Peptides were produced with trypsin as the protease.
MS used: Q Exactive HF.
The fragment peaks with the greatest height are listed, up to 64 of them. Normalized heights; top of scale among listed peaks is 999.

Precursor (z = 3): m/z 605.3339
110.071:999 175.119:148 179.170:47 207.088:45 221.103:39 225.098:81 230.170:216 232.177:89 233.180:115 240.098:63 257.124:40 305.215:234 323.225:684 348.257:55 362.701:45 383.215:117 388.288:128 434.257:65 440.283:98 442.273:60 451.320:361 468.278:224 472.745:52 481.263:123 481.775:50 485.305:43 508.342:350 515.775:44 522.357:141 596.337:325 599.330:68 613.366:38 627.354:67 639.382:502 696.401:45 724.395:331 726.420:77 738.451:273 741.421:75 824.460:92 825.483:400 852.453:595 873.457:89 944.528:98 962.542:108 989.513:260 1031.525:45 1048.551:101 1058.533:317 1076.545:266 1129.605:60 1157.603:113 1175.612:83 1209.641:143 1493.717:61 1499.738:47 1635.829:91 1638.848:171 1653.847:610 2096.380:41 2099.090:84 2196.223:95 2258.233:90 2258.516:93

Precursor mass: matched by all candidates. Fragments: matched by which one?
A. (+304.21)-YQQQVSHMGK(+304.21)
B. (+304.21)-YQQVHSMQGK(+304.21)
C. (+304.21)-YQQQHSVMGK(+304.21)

C

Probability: 0.99
Matched peaks: y(1)+ = 451.320; y(2)+ = 508.342; y(3)+ = 639.382; y(4)+ = 738.451; y(5)+ = 825.483; y(6)+ = 962.542; y(6)++ = 481.775; b(1)+ = 468.278; b(2)+ = 596.337; b(3)+ = 724.395; b(4)+ = 852.453; b(5)+ = 989.513; b(6)+ = 1076.545; b(7)+ = 1175.612; y(6)-H2O+ = 944.528; b(6)-H2O+ = 1058.533; b(7)-H2O+ = 1157.603; a(1)+ = 440.283; a(3)+ = 696.401; a(4)+ = 824.460; a(6)+ = 1048.551; p-H2O+++ = 599.330; internal-HS-H2O = 207.088; internal-HS = 225.098; internal-QQ = 257.124; imm H = 110.071; whole tag = 305.215